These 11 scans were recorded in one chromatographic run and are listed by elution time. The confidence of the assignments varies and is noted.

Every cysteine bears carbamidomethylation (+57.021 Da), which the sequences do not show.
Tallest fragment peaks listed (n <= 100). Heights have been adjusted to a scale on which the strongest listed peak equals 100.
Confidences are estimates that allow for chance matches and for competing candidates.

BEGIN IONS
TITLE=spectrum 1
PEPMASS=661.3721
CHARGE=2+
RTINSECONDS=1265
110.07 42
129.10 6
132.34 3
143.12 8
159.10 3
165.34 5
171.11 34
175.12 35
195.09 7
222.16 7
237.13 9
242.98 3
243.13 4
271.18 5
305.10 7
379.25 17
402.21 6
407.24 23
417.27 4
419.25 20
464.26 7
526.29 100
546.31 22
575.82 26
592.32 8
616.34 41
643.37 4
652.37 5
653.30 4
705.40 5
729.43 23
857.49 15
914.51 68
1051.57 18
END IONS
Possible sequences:
  AVVHGQIGPISSR with an M+1 precursor (99%)
Fragment matches: 526.29 y10^2, 914.51 y9, 110.07 imm(H), 616.34 y6, 175.12 y1, 171.11 b2, 575.82 y11^2, 729.43 y7, 407.24 b4, 1051.57 y10, 379.25 a4, 857.49 y8, 237.13 int(VH), 592.32 b6, 143.12 a2, 195.09 int(HG), 464.26 b5, 652.37 precursor-17^2, 705.40 b7

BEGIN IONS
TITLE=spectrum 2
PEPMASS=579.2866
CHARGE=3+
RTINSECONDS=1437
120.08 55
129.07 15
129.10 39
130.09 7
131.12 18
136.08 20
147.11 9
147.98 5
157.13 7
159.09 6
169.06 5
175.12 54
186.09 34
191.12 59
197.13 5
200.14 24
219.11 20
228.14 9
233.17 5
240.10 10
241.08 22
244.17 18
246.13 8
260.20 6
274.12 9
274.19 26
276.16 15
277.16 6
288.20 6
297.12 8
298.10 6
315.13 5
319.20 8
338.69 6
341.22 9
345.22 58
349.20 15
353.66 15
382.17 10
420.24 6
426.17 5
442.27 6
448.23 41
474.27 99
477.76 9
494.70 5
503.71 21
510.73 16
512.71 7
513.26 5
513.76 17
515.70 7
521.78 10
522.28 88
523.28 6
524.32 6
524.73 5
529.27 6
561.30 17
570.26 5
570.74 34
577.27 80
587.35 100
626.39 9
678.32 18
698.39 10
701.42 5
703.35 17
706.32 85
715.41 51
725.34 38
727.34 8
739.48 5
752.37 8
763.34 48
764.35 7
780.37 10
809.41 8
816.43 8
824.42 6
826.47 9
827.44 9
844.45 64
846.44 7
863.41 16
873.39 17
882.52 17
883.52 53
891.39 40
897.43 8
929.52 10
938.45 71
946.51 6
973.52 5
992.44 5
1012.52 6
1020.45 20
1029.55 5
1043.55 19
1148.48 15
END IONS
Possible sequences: no peptide assigned

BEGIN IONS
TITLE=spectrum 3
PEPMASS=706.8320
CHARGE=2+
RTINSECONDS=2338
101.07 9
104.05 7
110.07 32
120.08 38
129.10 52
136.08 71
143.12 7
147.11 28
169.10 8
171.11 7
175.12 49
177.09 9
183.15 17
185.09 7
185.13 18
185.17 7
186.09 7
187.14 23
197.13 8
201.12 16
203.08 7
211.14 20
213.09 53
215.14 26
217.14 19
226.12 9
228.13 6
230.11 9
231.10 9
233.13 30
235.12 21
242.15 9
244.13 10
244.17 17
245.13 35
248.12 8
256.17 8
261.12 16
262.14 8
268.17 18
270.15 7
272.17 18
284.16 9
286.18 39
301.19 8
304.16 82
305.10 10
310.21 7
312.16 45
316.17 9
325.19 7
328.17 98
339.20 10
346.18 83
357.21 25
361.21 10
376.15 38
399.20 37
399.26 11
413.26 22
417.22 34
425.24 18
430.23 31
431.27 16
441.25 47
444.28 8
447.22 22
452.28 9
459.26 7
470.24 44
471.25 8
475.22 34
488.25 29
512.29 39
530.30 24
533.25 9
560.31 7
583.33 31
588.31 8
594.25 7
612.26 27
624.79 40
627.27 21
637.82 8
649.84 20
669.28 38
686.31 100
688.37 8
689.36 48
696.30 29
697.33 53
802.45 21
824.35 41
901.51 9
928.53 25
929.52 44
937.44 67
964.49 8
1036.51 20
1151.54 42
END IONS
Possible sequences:
  YPDVLQNYDER with an M+1 precursor (99%)
Fragment matches: 304.16 y2, 136.08 imm(Y), 937.44 y7, 697.33 precursor-18^2, 175.12 y1, 312.16 int(PDV), 1151.54 y9, 824.35 y6, 624.79 y10^2, 376.15 b3, 475.22 b4, 233.13 a2, 696.30 y5, 447.22 a4, 1036.51 y8, 425.24 int(PDVL), 261.12 b2, 101.07 imm(Q), 588.31 b5, 560.31 a5

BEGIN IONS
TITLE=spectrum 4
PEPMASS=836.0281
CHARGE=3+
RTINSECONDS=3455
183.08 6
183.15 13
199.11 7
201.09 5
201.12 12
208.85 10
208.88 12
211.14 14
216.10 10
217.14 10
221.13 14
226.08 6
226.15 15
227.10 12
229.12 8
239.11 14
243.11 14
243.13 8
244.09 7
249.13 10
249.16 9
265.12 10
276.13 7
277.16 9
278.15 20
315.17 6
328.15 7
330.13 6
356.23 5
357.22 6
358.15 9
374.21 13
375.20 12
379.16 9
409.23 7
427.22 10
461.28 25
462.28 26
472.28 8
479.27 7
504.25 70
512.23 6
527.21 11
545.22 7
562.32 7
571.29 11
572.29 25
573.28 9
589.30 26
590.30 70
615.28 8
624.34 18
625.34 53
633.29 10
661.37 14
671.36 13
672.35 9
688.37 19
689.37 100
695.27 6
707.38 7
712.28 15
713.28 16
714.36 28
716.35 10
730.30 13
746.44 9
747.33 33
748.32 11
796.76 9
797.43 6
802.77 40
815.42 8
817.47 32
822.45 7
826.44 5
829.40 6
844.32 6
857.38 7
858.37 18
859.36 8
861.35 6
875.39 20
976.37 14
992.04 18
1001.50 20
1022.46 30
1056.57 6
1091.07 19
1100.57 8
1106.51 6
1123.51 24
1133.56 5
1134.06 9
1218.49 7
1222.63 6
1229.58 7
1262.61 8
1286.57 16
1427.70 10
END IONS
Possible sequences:
  EAENTNAMDLEYTFQNEPEMK with an M+2 precursor (99%)
Fragment matches: 504.25 y4, 747.33 y6, 1022.46 y8, 1123.51 y9, 278.15 y2, 875.39 y7, 858.37 y7-17, 1286.57 y10, 713.28 b7-17, 712.28 b7-18, 976.37 b9, 730.30 b7, 527.21 b5-18, 633.29 y5, 615.28 y5-18, 545.22 b5, 1218.49 b11, 857.38 y7-18, 844.32 b8-17, 330.13 b3, 183.08 b2-18, 861.35 b8, 201.09 b2

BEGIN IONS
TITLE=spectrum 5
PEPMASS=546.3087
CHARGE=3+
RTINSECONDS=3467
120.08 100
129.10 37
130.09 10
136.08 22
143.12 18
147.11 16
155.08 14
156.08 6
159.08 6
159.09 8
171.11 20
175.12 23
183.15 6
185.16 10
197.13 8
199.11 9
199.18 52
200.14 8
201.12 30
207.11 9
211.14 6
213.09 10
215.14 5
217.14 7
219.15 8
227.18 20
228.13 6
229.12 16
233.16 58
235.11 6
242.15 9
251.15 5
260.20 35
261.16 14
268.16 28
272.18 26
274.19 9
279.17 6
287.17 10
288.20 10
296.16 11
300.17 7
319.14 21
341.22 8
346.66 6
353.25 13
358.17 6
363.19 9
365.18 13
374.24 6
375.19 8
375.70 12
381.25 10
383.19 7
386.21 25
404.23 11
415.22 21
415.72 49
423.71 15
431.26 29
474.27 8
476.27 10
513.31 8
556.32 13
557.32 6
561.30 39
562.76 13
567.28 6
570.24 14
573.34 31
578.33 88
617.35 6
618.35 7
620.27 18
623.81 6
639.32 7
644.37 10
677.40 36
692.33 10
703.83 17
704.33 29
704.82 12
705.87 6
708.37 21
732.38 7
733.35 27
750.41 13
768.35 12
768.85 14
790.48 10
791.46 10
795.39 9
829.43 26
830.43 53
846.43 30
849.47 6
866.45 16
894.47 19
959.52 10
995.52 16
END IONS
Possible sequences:
  IIKDNFDLVFGNLK with an M+1 precursor (99%)
Fragment matches: 120.08 imm(F), 578.33 y5, 199.18 a2, 561.30 y5-17, 129.10 y1-18, 677.40 y6, 260.20 y2, 846.43 b7, 431.26 y4, 319.14 int(FGN), 227.18 b2, 147.11 y1, 423.71 b7^2, 130.09 y1-17, 959.52 b8, 790.48 y7, 374.24 y3, 358.17 int(KDN)

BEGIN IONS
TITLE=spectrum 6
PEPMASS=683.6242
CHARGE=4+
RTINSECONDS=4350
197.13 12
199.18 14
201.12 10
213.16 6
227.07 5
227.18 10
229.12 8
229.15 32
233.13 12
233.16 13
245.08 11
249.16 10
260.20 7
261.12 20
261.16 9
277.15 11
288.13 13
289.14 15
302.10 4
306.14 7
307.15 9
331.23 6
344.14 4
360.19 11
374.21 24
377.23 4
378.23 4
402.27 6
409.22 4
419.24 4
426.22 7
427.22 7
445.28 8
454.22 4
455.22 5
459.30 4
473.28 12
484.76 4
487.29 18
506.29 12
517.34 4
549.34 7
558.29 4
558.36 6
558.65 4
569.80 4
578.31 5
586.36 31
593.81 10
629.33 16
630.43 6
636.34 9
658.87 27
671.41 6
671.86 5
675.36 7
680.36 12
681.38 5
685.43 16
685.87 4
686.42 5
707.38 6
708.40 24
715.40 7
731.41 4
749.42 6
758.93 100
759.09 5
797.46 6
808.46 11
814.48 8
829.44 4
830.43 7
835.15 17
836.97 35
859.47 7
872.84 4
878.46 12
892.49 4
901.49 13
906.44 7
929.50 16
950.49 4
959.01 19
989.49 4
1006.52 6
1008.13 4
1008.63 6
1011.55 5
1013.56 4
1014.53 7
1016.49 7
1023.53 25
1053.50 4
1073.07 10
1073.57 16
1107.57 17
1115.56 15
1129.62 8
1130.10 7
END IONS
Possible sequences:
  VPYLLVEDEGVTVFRPVHMFAALK with an M+1 precursor (98%)
Fragment matches: 758.93 y13^2, 836.97 y15^2, 586.36 b5, 658.87 y11^2, 1023.53 y18^2, 708.40 y12^2, 374.21 int(PYL), 261.12 int(PY), 959.01 y17^2, 487.29 int(PYLL), 1073.57 y19^2 13C, 929.50 b8, 685.43 b6, 1115.56 b10, 199.18 int(LL-28), 901.49 y16^2, 197.13 b2, 233.13 int(PY-28), 473.28 b4, 506.29 y13^3, 245.08 int(ED), 360.19 b3, 808.46 y14^2, 277.15 int(YL), 227.18 int(LL), 1073.07 y19^2, 249.16 int(YL-28), 201.12 int(VT), 814.48 b7, 445.28 a4, 229.12 int(VE), 549.34 y5, 715.40 int(PYLLVE), 260.20 y2, 402.27 y4, 331.23 y3, 558.36 a5, 213.16 int(LV), 227.07 int(ED-18), 302.10 int(DEG), 344.14 int(VED), 892.49 y16-18^2, 1013.56 y9, 950.49 y17-17^2

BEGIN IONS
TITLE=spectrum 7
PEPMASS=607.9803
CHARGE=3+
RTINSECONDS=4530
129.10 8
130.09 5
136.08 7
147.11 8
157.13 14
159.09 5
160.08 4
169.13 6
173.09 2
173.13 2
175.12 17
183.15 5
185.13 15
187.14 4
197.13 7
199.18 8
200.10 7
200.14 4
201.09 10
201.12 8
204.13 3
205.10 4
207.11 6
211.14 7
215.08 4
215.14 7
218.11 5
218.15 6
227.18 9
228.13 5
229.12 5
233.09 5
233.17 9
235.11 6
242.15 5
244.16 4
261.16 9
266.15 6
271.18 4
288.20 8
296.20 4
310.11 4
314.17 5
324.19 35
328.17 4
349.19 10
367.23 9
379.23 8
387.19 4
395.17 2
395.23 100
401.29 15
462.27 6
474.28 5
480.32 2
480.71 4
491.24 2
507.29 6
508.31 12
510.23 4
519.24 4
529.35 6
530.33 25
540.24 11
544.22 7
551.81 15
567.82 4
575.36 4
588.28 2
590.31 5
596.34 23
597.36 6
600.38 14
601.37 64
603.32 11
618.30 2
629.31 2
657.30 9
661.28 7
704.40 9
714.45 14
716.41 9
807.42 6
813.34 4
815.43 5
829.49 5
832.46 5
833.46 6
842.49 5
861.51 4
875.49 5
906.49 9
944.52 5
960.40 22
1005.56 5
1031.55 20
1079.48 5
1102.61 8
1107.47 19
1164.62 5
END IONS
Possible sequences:
  MTLAEDVN[Deamidated]LQELIMAK with an M+2 precursor (90%)
Fragment matches: 349.19 y3, 704.40 y6, 201.12 y2-17, 147.11 y1, 129.10 y1-18, 661.28 b6, 462.27 y4, 833.46 y7 13C, 218.15 y2, 832.46 y7, 233.09 b2, 815.43 y7-17, 130.09 y1-17, 575.36 y5, 328.17 b3-18, 200.14 y2-18, 205.10 a2, 215.08 b2-18

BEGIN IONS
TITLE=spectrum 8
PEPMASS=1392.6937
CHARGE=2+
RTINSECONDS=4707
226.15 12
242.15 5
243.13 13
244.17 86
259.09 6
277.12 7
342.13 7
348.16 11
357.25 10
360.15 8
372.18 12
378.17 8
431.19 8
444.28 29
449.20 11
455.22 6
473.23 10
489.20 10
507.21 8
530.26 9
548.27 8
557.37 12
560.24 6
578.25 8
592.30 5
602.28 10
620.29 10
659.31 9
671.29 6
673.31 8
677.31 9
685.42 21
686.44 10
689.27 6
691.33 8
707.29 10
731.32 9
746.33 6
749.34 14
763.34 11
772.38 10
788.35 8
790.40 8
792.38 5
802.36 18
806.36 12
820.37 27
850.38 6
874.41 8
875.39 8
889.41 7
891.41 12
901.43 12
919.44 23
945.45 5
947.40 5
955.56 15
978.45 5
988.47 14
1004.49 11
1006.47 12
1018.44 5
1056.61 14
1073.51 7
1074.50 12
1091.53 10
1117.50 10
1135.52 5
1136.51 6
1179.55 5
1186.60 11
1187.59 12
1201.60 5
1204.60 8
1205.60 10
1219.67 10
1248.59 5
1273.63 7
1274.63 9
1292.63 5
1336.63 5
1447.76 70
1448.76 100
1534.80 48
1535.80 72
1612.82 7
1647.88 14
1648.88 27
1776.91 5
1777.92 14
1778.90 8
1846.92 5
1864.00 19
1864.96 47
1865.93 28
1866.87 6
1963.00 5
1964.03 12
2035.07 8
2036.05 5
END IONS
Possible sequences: not identified

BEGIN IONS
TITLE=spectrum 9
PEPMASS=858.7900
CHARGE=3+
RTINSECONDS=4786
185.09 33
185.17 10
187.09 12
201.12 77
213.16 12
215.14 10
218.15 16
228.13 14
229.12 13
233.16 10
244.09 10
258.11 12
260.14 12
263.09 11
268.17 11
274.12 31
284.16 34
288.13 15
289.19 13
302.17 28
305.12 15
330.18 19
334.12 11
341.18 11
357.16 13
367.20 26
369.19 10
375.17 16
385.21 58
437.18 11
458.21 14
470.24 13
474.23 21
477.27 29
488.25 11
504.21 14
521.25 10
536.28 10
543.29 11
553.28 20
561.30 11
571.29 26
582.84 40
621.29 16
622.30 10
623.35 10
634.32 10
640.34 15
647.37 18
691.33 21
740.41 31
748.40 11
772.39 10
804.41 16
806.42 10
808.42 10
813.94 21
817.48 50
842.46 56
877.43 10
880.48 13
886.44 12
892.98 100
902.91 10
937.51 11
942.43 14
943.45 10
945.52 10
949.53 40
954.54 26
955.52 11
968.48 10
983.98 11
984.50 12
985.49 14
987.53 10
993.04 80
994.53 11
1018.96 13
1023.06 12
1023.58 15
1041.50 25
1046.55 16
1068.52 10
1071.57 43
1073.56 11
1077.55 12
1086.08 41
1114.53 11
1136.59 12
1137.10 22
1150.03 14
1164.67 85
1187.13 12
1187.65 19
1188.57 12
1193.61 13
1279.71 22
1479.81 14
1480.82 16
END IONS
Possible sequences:
  SLTTWSITGFSLDPLHGLGISTAAK with an M+1 precursor (99%)
Fragment matches: 892.98 y18^2, 1164.67 y12, 993.04 y20^2, 201.12 b2, 385.21 b4-18, 842.46 y17^2, 817.48 y9, 1086.08 y21^2, 949.53 y19^2, 582.84 y12^2, 284.16 b3-18, 274.12 int(WS), 740.41 y15^2, 477.27 y5, 302.17 b3, 571.29 b5-18, 954.54 y10, 1279.71 y13, 813.94 y16^2, 647.37 y7, 1480.82 y15 13C, 375.17 int(TWS), 218.15 y2, 288.13 int(TW), 1479.81 y15, 228.13 int(GLG), 229.12 int(LD), 289.19 y3, 357.16 int(TWS-18), 1187.13 y23^2, 260.14 int(TW-28), 488.25 int(TWSI), 937.51 y10-17, 215.14 int(LT)

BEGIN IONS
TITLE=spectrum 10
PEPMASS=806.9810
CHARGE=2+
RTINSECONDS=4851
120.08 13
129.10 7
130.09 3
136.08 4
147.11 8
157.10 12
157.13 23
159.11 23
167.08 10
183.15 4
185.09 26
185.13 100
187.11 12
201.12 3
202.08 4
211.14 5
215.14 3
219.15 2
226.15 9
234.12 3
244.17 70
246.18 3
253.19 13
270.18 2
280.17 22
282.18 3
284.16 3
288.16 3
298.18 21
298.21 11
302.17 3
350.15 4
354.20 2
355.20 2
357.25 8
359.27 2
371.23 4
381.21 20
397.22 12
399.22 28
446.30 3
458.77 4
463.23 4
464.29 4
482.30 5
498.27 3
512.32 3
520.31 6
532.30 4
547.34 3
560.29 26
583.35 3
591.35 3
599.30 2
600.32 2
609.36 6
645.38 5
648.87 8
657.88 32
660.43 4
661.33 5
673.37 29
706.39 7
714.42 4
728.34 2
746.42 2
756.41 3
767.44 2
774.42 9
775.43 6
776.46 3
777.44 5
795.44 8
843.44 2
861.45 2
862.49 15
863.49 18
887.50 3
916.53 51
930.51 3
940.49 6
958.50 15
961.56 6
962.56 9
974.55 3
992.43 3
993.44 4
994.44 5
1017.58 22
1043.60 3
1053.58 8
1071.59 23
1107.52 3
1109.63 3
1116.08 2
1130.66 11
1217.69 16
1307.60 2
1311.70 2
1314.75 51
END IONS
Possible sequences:
  ALLPSIFLDSLLGPR with an M+1 precursor (55%)
  something else (45%)
Fragment matches: 185.13 b2, 1314.75 y12, 657.88 y12^2, 157.13 a2, 1017.58 y9, 280.17 int(LPS-18), 298.18 int(LPS), 1217.69 y11, 120.08 imm(F), 1130.66 y10, 298.21 b3, 648.87 y12-18^2, 482.30 b5, 714.42 y13^2, 464.29 b5-18

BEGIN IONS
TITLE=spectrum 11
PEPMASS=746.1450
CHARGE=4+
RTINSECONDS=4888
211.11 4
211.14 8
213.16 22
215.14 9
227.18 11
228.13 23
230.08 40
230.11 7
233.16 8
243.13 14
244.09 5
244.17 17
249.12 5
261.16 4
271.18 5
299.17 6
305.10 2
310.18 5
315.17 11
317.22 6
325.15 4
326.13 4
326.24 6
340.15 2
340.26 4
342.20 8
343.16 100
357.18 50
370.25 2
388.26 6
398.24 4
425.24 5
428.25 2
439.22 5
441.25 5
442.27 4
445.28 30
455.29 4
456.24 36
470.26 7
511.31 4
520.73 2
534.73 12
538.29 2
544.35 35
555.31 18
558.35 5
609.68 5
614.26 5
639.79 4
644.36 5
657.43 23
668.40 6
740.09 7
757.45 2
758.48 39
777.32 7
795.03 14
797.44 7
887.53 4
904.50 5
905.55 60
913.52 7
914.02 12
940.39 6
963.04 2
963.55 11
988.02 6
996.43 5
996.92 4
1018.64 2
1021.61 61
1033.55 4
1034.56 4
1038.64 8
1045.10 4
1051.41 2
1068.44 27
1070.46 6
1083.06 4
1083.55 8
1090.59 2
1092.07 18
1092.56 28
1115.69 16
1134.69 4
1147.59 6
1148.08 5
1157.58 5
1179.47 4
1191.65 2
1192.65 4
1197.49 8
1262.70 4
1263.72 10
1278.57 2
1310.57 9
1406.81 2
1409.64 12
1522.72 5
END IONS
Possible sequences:
  NDLIVLEPSEYHYYQPLFTLVGAGIK with an M+2 precursor (99%)
Fragment matches: 343.16 b3, 905.55 y9, 230.08 b2, 758.48 y8, 456.24 b4, 544.35 y6, 445.28 y5, 1092.56 b10-18, 657.43 y7, 228.13 int(VGA), 213.16 int(IV), 555.31 b5, 1092.07 y19^2, 1115.69 y11, 243.13 int(LE), 315.17 a3, 227.18 int(LI), 215.14 int(TL), 342.20 int(DLI), 211.14 int(PL), 1083.55 y19-17^2, 233.16 int(LF-28), 797.44 b7, 777.32 int(PSEYHY), 299.17 int(GAGI), 317.22 y3, 668.40 b6, 326.24 int(LIV), 388.26 y4, 558.35 y11^2, 1148.08 y20-17^2, 249.12 int(FT), 614.26 int(PSEYH), 439.22 b4-17, 887.53 y9-18, 326.13 b3-17, 1083.06 y19-18^2, 261.16 int(LF), 325.15 b3-18, 455.29 int(IVLE), 370.25 y4-18, 538.29 b5-17, 1406.81 y13, 1018.64 y10, 428.25 y5-17

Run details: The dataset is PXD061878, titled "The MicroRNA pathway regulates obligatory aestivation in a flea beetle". The specimen is from Psylliodes chrysocephalus. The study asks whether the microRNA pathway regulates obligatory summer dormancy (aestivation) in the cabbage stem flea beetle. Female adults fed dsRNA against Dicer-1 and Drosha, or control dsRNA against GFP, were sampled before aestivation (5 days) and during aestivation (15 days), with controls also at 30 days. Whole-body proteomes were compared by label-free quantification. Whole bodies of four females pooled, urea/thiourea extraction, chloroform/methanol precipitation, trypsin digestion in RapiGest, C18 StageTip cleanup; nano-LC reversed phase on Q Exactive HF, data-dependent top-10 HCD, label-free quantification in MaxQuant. For digestion, trypsin was used. The peptide ions were fragmented by HCD.